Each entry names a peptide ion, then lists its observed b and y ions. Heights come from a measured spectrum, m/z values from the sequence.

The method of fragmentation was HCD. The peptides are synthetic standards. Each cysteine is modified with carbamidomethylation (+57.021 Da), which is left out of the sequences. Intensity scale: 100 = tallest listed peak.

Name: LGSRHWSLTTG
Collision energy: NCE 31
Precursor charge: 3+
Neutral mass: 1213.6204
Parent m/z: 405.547
171.113 = 4 (b2)
177.087 = 29 (y2)
258.145 = 1 (b3)
276.156 = 4 (b5++)
369.196 = 25 (b6++)
412.712 = 100 (b7++)
414.246 = 11 (b4)
469.254 = 15 (b8++)
519.778 = 6 (b9++)
551.305 = 31 (b5)
737.384 = 11 (b6)
824.416 = 26 (b7)
937.500 = 5 (b8)
$$$$

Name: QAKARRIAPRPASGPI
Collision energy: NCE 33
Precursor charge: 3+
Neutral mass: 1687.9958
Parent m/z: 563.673
200.103 = 4 (b2)
229.155 = 100 (y2)
286.176 = 18 (y3)
356.222 = 34 (b6++)
373.208 = 6 (y4)
412.764 = 8 (b7++)
448.283 = 8 (b8++)
541.298 = 14 (y6)
567.841 = 17 (y11++)
574.860 = 22 (b10++)
681.410 = 8 (y13++)
730.931 = 23 (b14++)
745.457 = 20 (y14++)
780.976 = 7 (y15++)
794.452 = 21 (y8)
865.489 = 16 (y9)
978.573 = 32 (y10)
$$$$

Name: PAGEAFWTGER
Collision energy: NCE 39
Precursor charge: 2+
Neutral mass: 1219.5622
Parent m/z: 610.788
169.097 = 100 (b2)
175.119 = 96 (y1)
226.119 = 73 (b3)
304.162 = 5 (y2)
355.161 = 32 (b4)
361.183 = 22 (y3)
426.198 = 14 (b5)
462.231 = 35 (y4)
648.310 = 59 (y5)
795.378 = 55 (y6)
866.416 = 64 (y7)
995.458 = 11 (y8)
1052.480 = 82 (y9)
1123.517 = 92 (y10)
$$$$

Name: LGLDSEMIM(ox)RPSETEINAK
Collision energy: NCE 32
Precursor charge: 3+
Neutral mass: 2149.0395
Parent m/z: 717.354
147.113 = 67 (y1)
171.113 = 59 (b2)
218.150 = 44 (y2)
284.197 = 8 (b3)
332.193 = 45 (y3)
399.224 = 27 (b4)
445.277 = 21 (y4)
572.801 = 10 (y10++)
646.319 = 13 (y11++)
675.367 = 8 (y6)
702.861 = 29 (y12++)
768.381 = 44 (y13++)
832.903 = 23 (y14++)
876.419 = 65 (y15++)
933.932 = 100 (y16++)
988.495 = 25 (y9)
990.474 = 25 (y17++)
1018.985 = 69 (y18++)
$$$$

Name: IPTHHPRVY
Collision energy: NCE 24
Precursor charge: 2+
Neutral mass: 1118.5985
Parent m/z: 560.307
211.144 = 7 (b2)
312.192 = 6 (b3)
404.714 = 6 (y6++)
420.235 = 5 (b7++)
449.251 = 20 (b4)
455.238 = 26 (y7++)
469.770 = 12 (b8++)
503.764 = 100 (y8++)
534.303 = 43 (y4)
586.310 = 34 (b5)
671.362 = 30 (y5)
808.421 = 10 (y6)
909.469 = 16 (y7)
1006.522 = 7 (y8)
$$$$

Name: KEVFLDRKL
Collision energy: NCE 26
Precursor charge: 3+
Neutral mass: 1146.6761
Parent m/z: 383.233
132.102 = 14 (y1)
208.653 = 82 (y3++)
258.145 = 8 (b2)
260.197 = 5 (y2)
266.166 = 7 (y4++)
322.708 = 14 (y5++)
357.213 = 27 (b3)
396.242 = 55 (y6++)
416.298 = 27 (y3)
444.751 = 13 (b7++)
445.777 = 38 (y7++)
504.282 = 29 (b4)
508.798 = 10 (b8++)
510.298 = 63 (y8++)
531.325 = 100 (y4)
617.366 = 1 (b5)
644.409 = 53 (y5)
732.393 = 5 (b6)
791.477 = 43 (y6)
888.494 = 6 (b7)
890.546 = 2 (y7)
$$$$

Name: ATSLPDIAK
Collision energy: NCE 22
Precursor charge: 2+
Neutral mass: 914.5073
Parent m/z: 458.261
147.113 = 1 (y1)
173.092 = 38 (b2)
218.150 = 2 (y2)
260.124 = 3 (b3)
272.160 = 4 (y5++)
328.703 = 1 (y6++)
331.234 = 2 (y3)
372.219 = 2 (y7++)
373.208 = 3 (b4)
422.742 = 13 (y8++)
446.261 = 1 (y4)
543.314 = 60 (y5)
656.398 = 12 (y6)
743.430 = 100 (y7)
769.409 = 1 (b8)
844.477 = 3 (y8)
$$$$

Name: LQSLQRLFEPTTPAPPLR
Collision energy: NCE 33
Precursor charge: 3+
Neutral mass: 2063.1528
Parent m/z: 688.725
175.119 = 6 (y1)
241.658 = 16 (y4++)
242.150 = 21 (b2)
288.203 = 1 (y2)
325.703 = 17 (y6++)
329.182 = 6 (b3)
363.716 = 2 (b6++)
376.227 = 3 (y7++)
385.256 = 5 (y3)
420.259 = 2 (b7++)
475.277 = 4 (y9++)
482.309 = 35 (y4)
553.346 = 13 (y5)
558.314 = 2 (b9++)
606.840 = 1 (b10++)
613.332 = 1 (y11++)
650.398 = 100 (y6)
726.426 = 5 (b6)
747.925 = 3 (y13++)
751.446 = 17 (y7)
811.954 = 7 (y14++)
839.510 = 5 (b7)
852.494 = 9 (y8)
868.496 = 8 (y15++)
912.012 = 76 (y16++)
945.528 = 1 (b17++)
949.547 = 31 (y9)
976.042 = 5 (y17++)
986.578 = 10 (b8)
1078.589 = 4 (y10)
1115.621 = 38 (b9)
1225.658 = 2 (y11)
1313.721 = 2 (b11)
1338.742 = 1 (y12)
1414.769 = 3 (b12)
$$$$

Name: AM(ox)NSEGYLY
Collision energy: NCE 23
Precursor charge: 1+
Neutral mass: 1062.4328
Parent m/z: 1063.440
219.080 = 3 (b2)
295.165 = 2 (y2)
333.123 = 6 (b3)
420.155 = 10 (b4)
549.197 = 25 (b5)
606.219 = 13 (b6)
644.293 = 9 (y5)
731.325 = 6 (y6)
769.282 = 74 (b7)
845.368 = 15 (y7)
882.366 = 100 (b8)
$$$$